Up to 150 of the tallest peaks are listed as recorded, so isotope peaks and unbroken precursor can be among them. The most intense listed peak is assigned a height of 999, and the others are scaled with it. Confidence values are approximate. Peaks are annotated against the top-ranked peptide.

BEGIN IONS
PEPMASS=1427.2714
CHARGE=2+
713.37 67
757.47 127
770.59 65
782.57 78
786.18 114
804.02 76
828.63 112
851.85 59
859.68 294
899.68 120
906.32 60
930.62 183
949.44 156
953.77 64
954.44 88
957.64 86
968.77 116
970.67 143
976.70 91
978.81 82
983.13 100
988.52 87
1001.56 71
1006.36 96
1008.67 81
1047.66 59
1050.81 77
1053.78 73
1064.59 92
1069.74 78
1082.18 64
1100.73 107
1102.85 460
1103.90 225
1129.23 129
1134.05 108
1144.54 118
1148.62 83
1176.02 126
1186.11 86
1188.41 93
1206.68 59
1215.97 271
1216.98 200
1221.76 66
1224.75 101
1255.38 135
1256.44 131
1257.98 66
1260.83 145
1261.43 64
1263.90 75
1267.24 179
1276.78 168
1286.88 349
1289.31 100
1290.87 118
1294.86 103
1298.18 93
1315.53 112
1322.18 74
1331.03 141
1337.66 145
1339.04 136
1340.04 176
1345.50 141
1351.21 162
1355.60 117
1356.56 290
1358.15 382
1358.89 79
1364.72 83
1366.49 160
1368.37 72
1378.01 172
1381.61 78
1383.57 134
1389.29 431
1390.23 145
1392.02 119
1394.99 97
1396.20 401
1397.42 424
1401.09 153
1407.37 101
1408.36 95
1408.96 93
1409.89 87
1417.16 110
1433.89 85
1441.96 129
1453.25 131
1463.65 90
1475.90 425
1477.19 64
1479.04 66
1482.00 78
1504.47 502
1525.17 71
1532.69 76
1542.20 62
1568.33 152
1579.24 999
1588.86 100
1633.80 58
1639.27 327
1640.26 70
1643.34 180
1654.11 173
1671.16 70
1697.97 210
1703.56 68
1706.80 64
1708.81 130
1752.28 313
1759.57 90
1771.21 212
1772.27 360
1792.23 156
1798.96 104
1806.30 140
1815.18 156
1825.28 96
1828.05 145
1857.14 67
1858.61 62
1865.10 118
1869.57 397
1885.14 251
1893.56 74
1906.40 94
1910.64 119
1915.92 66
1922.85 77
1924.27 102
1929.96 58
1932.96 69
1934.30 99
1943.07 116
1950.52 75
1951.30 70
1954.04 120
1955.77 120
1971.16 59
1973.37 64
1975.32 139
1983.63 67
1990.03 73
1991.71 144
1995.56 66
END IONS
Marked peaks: y9 = 859.68, y10 +A = 930.62, y12 +TA = 1102.85, y13 +I = 1215.97, y14 +A = 1286.88, y15 +A = 1358.15, y17 +LA = 1542.20, y18 +T = 1643.34, y19 +Q = 1771.21, b7 = 757.47, b8 +A = 828.63, b9 +A = 899.68, b10 +A = 970.67, b17 = 1639.27, b18 +I = 1752.28, b20 +TA = 1924.27, y17-NH3 = 1525.17, b10-NH3 = 953.77, b13-H2O = 1294.86, b14-NH3 = 1408.96, b15-H2O = 1479.04, y12 isotope = 1103.90, y13 isotope = 1216.98, b14-NH3 isotope = 1409.89, b17 isotope = 1640.26
Candidate sequences:
* ILESQGEAAAIQTLAAAITAAGGAEAVSLR, 0.90
Mods: none | Chemical formula: C122H209N35O43 | Theoretical neutral mass: 2852.5244 Da | Precursor mass error: +1.4 ppm | Explained intensity: 22% | Backbone bonds with an ion: 13 of 29 | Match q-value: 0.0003

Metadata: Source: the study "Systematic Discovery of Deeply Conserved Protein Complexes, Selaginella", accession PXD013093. Derived from Selaginella moellendorffii. Protein cleavage by trypsin. Which instrument? Orbitrap Fusion Lumos. Fragment masses are of low resolution, good to about 0.5 m/z.